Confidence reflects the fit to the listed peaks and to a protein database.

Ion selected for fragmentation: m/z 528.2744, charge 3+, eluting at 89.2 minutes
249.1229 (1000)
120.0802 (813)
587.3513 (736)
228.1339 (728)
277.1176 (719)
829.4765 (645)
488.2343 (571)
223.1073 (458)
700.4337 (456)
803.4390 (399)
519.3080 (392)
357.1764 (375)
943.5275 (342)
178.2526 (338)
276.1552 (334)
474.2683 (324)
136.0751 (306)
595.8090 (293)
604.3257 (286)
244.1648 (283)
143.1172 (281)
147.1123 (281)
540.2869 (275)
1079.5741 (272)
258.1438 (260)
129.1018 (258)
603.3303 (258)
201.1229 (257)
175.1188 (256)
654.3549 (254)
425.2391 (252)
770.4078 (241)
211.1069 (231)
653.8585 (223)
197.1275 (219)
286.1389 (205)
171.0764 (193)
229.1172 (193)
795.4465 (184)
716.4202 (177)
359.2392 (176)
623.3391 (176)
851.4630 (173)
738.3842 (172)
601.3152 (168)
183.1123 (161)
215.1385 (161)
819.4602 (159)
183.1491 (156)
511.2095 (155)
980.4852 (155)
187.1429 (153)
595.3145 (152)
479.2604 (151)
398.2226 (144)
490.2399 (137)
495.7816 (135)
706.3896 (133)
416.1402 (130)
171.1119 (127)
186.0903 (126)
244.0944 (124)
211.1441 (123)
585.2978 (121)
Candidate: FEVQVEIHLPDEK
Match confidence: firm
Mods: none
Theoretical neutral mass: 1581.8039 Da
Explained intensity: 38%
Cleavages seen: 10 of 12
Neutral mass: 1581.801 Da
Order taken from the database: F1-E2, P10-D11
Fragment ions: imm F = 120.0802 | y1-H2O = 129.1018 | y1 = 147.1123 | a2 = 249.1229 | y2-H2O = 258.1438 | y2 = 276.1552 | b2 = 277.1176 | internal VEIH = 479.2604 | y4 = 488.2343 | y9++ = 540.2869 | b5-H2O = 585.2978 | y10-H2O++ = 595.3145 | y10-NH3++ = 595.8090 | y5 = 601.3152 | y10++ = 604.3257 | y11++ = 653.8585 | y11++ isotope = 654.3549 | y6 = 738.3842 | y7 = 851.4630 | y8 = 980.4852 | y9 = 1079.5741
Another precursor seems to contribute: LNELLDAIR (2+), giving y1 = 175.1188 | b2 = 228.1339 | b3 = 357.1764 | y3 = 359.2392 | y4 = 474.2683 | y5 = 587.3513 | y6 = 700.4337 | y7 = 829.4765

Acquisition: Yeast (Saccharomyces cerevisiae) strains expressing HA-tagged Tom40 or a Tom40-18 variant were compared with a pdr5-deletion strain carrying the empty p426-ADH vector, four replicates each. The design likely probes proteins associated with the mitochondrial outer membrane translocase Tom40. The sample: organism: Saccharomyces cerevisiae. The sample was digested using trypsin. The technique used to fragment the peptides was HCD.